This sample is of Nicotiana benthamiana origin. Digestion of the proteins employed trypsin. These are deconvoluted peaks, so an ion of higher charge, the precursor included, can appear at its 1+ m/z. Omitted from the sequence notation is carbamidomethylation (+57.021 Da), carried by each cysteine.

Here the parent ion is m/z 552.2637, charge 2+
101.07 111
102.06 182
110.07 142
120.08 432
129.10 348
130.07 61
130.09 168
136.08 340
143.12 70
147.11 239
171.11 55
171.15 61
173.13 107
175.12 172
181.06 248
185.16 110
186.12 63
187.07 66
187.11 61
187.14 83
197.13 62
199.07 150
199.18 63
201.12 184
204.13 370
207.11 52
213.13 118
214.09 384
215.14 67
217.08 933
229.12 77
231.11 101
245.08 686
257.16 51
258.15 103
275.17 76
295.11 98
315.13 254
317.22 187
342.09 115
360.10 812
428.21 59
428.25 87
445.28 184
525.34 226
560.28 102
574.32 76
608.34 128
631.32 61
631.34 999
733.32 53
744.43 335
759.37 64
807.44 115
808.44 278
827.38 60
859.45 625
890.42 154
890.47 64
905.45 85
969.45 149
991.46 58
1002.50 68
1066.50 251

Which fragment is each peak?
147.11,y1 +K
204.13,y2 +G
317.22,y3 +I
445.28,y4 +Q
574.32,y5 +E
631.34,y6 +G
744.43,y7 +L
859.45,y8 +D
245.08,b2 +DE
360.10,b3 +D
129.10,y1-H2O
130.09,y1-NH3
186.12,y2-H2O
187.11,y2-NH3
428.25,y4-NH3
342.09,b3-H2O
217.08,a2
143.12,LG-CO internal
171.11,LG internal
187.07,GE internal
201.12,DL-CO internal
229.12,DL internal
315.13,GEQ internal
428.21,LGEQ internal
101.07,imm. Q
102.06,imm. E

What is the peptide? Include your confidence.
DEDLGEQIGK
Estimated confidence: 99%